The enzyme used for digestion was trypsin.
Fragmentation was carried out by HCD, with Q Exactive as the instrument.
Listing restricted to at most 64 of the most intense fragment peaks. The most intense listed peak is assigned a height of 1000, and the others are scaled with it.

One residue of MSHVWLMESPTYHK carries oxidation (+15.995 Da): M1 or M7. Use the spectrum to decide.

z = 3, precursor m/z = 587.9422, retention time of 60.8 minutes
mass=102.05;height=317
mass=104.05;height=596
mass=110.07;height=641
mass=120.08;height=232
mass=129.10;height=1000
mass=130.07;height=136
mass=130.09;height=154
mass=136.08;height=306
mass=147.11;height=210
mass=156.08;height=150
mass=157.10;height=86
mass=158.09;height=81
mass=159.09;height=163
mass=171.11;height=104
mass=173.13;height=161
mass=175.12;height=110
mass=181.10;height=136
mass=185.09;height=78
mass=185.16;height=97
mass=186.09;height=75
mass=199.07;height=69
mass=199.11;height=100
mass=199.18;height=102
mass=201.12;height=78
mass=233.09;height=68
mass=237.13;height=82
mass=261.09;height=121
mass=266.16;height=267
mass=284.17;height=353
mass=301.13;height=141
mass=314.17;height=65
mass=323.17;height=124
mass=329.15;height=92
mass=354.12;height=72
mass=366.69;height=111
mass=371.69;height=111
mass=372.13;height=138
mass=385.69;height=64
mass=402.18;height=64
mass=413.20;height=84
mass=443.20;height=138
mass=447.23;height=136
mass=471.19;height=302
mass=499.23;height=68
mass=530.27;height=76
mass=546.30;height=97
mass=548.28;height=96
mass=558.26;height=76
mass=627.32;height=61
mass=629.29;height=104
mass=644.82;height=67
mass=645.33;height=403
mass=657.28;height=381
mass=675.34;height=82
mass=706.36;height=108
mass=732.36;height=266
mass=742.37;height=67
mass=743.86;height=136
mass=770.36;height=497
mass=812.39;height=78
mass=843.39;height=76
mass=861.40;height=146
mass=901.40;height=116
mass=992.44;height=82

The answer is M1, corresponding to M[Oxidation]SHVWLMESPTYHK. Supporting ion data: b4 at 471.19, b5 at 657.28 and b6 at 770.36. Fit: M1, not M7.

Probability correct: 99%
Identified fragments:
- 147.11: y1
- 284.17: y2
- 447.23: y3
- 548.28: y4
- 645.33: y5
- 323.17: y5 2+
- 732.36: y6
- 366.69: y6 2+
- 861.40: y7
- 992.44: y8
- 372.13: b3
- 471.19: b4
- 657.28: b5
- 329.15: b5 2+
- 770.36: b6
- 385.69: b6 2+
- 901.40: b7
- 129.10: y1-H2O
- 130.09: y1-NH3
- 266.16: y2-H2O
- 530.27: y4-H2O
- 627.32: y5-H2O
- 314.17: y5-H2O 2+
- 843.39: y7-H2O
- 354.12: b3-H2O
- 706.36: b6-CH4SO
- 443.20: a4
- 742.37: a6
- 157.10: int(SP-CO)
- 171.11: int(PT-CO)
- 181.10: int(PT-H2O)
- 185.09: int(SP)
- 199.11: int(PT)
- 233.09: int(ME-CO)
- 237.13: int(HV)
- 261.09: int(ME)
- 301.13: int(YH)
- 499.23: int(PTYH)
- 102.05: imm. E
- 104.05: imm. M
- 110.07: imm. H
- 136.08: imm. Y
- 159.09: imm. W